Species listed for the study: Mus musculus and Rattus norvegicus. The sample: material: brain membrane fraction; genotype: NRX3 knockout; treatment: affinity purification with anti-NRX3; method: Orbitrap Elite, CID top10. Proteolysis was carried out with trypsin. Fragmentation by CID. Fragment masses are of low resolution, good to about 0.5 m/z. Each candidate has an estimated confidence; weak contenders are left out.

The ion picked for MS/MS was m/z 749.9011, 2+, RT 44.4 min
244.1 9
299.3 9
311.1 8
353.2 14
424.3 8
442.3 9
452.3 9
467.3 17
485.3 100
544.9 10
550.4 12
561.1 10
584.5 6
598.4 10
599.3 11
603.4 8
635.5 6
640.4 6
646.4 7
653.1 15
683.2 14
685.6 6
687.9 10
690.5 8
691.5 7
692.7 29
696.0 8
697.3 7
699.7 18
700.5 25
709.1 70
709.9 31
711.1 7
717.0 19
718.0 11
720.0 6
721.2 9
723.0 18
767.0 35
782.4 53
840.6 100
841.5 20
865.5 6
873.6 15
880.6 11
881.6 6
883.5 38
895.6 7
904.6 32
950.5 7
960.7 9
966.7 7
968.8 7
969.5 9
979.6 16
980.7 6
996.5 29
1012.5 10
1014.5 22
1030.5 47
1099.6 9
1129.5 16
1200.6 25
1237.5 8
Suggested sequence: QGIAVM(+15.99)TPTVPGSPK
Probability: 99%
Next best: none close
Modified residues: oxidation on M6
Calculated mass: 1497.7861 Da
Precursor error: +1.0 ppm
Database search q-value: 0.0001
Peak annotations:
- y2, 244.1
- y5, 485.3
- y6, 584.5
- y8, 782.4
- y9, 883.5
- y9++, 442.3
- y10, 1030.5
- y11, 1129.5
- y12, 1200.6
- b3, 299.3
- b10, 1014.5
- y5-H2O, 467.3
- y9-H2O, 865.5
- y10-H2O, 1012.5
- b4-NH3, 353.2
- b5-NH3, 452.3
- b6-H2O, 598.4
- b6-NH3, 599.3
- b10-H2O, 996.5
- b13-H2O, 1237.5